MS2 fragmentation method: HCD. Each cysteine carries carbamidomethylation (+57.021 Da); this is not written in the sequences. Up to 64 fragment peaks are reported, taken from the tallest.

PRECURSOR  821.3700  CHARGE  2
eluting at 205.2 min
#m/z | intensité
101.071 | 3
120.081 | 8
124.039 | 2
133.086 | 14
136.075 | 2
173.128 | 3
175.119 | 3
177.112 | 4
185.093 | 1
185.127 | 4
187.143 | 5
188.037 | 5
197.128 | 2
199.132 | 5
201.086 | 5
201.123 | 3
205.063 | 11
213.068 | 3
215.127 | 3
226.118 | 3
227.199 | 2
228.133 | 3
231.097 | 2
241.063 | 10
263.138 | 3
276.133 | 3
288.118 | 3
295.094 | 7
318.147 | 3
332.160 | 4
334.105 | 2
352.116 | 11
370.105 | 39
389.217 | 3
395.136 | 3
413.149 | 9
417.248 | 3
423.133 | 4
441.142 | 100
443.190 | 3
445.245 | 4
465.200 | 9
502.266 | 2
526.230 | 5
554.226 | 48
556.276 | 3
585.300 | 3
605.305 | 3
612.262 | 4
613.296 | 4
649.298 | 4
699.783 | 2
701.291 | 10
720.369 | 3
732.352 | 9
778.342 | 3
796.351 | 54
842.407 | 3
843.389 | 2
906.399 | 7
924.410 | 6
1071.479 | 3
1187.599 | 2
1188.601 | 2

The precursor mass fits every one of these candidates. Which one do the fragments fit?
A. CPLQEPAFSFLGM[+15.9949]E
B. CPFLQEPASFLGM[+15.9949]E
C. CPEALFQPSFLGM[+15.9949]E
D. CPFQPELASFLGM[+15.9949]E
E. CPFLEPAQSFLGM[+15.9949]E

C, peptide CPEALFQPSFLGM[+15.9949]E. In terms of matched b and y ions, the counts are 5 for A, 4 for B, 7 for C, 4 for D and 4 for E.

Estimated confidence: near certain
What each peak is: {"immonium Q": 101.071, "immonium F": 120.081, "y2-CH4SO": 231.097, "y3-CH4SO": 288.118, "y2": 295.094, "internal LGM[+15.9949]": 318.147, "internal PSF": 332.160, "y3-H2O": 334.105, "y3": 352.116, "internal LFQ": 389.217, "internal PSFL": 445.245, "y4": 465.200, "internal PSFLG": 502.266, "y5": 612.262, "internal PSFLGM[+15.9949]": 649.298, "y7-CH4SO": 732.352, "y7-H2O": 778.342, "y7": 796.351, "y8-H2O": 906.399, "y8": 924.410, "y9": 1071.479}